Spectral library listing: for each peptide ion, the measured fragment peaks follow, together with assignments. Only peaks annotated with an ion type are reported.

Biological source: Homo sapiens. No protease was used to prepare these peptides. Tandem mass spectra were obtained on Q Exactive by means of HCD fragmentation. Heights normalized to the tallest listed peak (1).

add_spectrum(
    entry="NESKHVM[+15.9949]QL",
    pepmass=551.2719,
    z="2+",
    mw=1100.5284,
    masses=[84.045,84.081,86.097,87.056,101.071,102.055,110.072,132.102,216.098,226.082,242.150,243.134,244.093,519.273,542.756,695.344,771.412,842.371,858.466],
    heights=[0.28,0.42,1.00,0.22,0.19,0.32,0.30,0.33,0.30,0.14,0.18,0.36,0.38,0.46,0.30,0.14,0.38,0.16,0.26],
    annotation=["immonium E-H2O","immonium K-NH3","immonium L/I","a1","immonium Q","immonium E","immonium H","y1","a2","b2-H2O","y2-H2O","y2-NH3","b2","p-CH4SO^2","p-NH3^2","b6","y6","b7","y7"]
)
Assignment confidence: near certain, 98%

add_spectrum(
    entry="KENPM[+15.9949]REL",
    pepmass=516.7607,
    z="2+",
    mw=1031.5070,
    masses=[84.045,84.081,86.097,101.108,102.055,132.102,240.134,241.118,258.145,354.177,355.161,372.188,484.762,597.338,661.335,711.379,775.376,840.422,904.420],
    heights=[0.03,0.69,0.16,0.10,0.08,0.04,0.22,0.05,0.07,0.04,0.09,0.08,1.00,0.15,0.29,0.18,0.33,0.20,0.28],
    annotation=["immonium E-H2O","immonium K-NH3","immonium L/I","a1","immonium E","y1","b2-H2O","b2-NH3","b2","b3-H2O","b3-NH3","b3","p-CH4SO^2","y5-CH4SO","y5","y6-CH4SO","y6","y7-CH4SO","y7"]
)
Assignment confidence: near certain, 99%

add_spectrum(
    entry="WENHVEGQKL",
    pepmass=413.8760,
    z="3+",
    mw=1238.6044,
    masses=[86.097,101.071,102.055,110.072,132.102,159.091,260.197,275.606,381.152,408.197,445.278,518.261,527.265,550.203,556.310,574.320,673.387],
    heights=[1.00,0.07,0.13,0.17,0.26,0.27,0.18,0.05,0.05,0.20,0.07,0.11,0.08,0.08,0.08,0.11,0.05],
    annotation=["immonium L/I","immonium Q","immonium E","immonium H","y1","immonium W","y2","b4-NH3^2","internal ENH","p-NH3^3","y4","y9-H2O^2","y9^2","b4-NH3","y5-H2O","y5","y6"]
)
Assignment confidence: near certain, 99%